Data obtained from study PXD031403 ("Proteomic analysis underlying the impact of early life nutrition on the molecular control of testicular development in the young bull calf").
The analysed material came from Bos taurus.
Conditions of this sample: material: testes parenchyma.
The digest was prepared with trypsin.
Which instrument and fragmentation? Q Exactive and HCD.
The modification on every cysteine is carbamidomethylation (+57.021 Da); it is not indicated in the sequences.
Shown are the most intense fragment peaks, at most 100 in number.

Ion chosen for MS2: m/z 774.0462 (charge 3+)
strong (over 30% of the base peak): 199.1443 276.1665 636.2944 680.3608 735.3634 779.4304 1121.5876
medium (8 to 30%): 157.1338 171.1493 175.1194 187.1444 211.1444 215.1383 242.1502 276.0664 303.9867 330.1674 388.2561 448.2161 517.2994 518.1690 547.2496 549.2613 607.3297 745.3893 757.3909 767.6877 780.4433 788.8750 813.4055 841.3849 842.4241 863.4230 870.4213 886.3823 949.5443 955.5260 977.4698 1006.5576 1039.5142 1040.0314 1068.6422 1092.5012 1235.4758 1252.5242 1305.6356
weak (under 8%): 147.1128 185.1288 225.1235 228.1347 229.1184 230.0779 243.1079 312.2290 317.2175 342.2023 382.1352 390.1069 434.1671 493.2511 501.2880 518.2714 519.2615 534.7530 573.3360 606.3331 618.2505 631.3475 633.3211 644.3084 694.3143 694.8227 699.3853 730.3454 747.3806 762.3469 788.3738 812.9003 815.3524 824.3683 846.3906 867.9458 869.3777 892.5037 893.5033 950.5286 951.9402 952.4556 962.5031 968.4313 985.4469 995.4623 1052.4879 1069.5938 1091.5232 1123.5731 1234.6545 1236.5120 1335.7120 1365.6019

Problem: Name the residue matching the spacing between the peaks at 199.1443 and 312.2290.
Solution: Taking the difference yields 113.0847, in agreement with leucine or isoleucine (L/I), residue mass 113.0841.

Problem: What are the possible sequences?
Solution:
1. VVIGGFGDPLICDNQVSTGDTR, high, 99%

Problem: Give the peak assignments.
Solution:
a(2): 171.1493
y(1): 175.1194
b(2): 199.1443
int. PL: 211.1444
int. QV: 228.1347
int. DN: 230.0779
int. NQ: 243.1079
int. CD: 276.0664
y(2): 276.1665
b(3): 312.2290
int. CDN: 390.1069
y(4): 448.2161
int. CDNQ: 518.1690
y(5): 549.2613
b(6): 573.3360
y(11)-NH3^2: 618.2505
y(6): 636.2944
y(7): 735.3634
b(8): 745.3893
y(14)^2: 788.3738
y(14)^2+i: 788.8750
y(8)-NH3: 846.3906
y(8): 863.4230
b(10): 955.5260
y(9): 977.4698
y(20)-H2O^2: 1052.4879
y(10): 1092.5012
y(11): 1252.5242
y(12): 1365.6019